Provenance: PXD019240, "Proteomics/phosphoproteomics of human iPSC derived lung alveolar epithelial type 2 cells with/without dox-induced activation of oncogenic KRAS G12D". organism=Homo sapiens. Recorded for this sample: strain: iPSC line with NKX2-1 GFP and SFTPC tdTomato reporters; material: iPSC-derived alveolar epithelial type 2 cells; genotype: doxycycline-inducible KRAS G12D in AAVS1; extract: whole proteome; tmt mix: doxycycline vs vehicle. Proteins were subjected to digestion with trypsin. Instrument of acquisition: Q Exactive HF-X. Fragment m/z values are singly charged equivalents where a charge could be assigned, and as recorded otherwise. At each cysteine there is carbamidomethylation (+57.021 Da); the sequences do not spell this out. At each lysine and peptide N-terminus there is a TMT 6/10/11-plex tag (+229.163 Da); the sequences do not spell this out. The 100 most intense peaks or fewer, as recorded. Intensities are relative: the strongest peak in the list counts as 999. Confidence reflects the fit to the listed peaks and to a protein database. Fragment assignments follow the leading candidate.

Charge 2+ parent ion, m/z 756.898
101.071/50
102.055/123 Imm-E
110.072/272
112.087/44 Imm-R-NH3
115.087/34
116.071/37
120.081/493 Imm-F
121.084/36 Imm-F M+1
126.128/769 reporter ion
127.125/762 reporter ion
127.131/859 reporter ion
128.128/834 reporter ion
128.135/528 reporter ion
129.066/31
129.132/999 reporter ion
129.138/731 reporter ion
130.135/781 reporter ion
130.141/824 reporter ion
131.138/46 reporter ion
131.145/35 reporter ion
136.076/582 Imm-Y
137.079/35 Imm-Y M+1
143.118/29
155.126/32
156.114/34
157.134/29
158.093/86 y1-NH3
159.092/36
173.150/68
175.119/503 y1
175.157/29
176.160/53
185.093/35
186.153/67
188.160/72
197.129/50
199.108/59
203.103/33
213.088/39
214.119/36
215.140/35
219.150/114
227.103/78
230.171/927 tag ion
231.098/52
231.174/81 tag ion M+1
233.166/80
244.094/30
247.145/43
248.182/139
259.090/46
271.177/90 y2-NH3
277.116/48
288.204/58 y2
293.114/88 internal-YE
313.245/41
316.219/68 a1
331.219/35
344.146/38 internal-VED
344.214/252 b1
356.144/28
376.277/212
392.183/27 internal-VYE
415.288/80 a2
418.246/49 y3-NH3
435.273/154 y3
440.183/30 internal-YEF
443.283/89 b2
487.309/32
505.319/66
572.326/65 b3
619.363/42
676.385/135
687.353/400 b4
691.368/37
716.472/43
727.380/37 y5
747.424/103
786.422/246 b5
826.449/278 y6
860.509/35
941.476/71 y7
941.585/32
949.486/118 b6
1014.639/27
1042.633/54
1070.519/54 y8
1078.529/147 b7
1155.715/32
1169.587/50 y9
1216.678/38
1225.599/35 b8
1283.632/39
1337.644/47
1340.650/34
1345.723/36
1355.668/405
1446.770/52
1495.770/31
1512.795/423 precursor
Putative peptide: NVEDVYEFIR - near certain, 99%
Calculated monoisotopic mass: 1511.7823 Da
Intensity explained: 79%
Backbone bonds with an ion: 9 of 9
Protein's organism: Homo sapiens
Cleavage: one end was not made by the enzyme
Order taken from the database: none